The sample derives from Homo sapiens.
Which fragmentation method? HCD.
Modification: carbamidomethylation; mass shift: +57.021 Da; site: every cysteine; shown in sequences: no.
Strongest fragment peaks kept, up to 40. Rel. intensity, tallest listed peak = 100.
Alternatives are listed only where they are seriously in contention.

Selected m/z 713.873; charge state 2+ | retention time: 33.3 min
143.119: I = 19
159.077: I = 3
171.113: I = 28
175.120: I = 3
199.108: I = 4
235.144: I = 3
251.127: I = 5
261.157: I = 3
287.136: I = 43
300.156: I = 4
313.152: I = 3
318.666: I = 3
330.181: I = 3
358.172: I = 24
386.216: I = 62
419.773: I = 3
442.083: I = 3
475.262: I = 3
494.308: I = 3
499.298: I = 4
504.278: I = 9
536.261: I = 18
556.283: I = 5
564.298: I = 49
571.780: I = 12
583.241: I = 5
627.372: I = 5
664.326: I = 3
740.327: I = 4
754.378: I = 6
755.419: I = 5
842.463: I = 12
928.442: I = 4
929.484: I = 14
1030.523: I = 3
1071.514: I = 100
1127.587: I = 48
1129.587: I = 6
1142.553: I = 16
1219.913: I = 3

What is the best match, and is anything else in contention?
AVEPTSSQQIPNR
Match confidence: 99%

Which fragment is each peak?
a2 143.119, b2 171.113, y1 175.120, internal PT 199.108, b3 300.156, y3 386.216, y4 499.298, y10^2 564.298, y6 755.419, y7 842.463, b9 928.442, y8 929.484, y9 1030.523, y10 1127.587